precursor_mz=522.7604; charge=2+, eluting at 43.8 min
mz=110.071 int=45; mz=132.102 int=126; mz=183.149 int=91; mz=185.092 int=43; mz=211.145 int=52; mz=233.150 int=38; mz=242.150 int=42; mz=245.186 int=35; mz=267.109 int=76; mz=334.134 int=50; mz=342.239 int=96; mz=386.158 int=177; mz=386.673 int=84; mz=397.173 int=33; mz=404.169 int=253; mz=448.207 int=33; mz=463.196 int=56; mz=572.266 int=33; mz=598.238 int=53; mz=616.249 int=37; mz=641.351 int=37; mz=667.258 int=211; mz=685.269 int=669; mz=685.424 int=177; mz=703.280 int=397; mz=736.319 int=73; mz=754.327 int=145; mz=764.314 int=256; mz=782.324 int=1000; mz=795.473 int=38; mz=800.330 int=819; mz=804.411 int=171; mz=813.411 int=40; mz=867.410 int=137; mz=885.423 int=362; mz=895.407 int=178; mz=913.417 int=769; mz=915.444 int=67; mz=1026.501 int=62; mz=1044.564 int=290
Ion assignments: 132.102 y1 +L, 245.186 y2 +L, 342.239 y3 +P, 641.351 y6 +PDS, 267.109 b2 +EH, 404.169 b3 +H, 616.249 b5 +PD, 703.280 b6 +S, 800.330 b7 +P, 913.417 b8 +L, 386.158 b3-H2O, 598.238 b5-H2O, 685.269 b6-H2O, 782.324 b7-H2O, 895.407 b8-H2O, 448.207 b8-H2O^2, 885.423 a8, 183.149 internal PL-CO, 185.092 internal SP, 211.145 internal PL, 397.173 internal PDSP, 110.071 immonium H
Peptide call: EHHPDSPLL
Estimated confidence: 0.99
Modifications: none; Molecular formula: C46H69N13O15; Monoisotopic mass: 1043.5036 Da; Precursor error: +2.5 ppm; Share of listed intensity explained: 73%; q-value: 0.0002; Protein match: Putative transcription factor Ovo-like 1 (OVOL1, O14753); Location: 234-242; Species: Homo sapiens

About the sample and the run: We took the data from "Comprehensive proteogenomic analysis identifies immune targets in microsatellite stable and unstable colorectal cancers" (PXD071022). The sample was sourced from Homo sapiens. The analysis was done without digesting the sample with a protease. The instrument in this experiment was Orbitrap Ascend.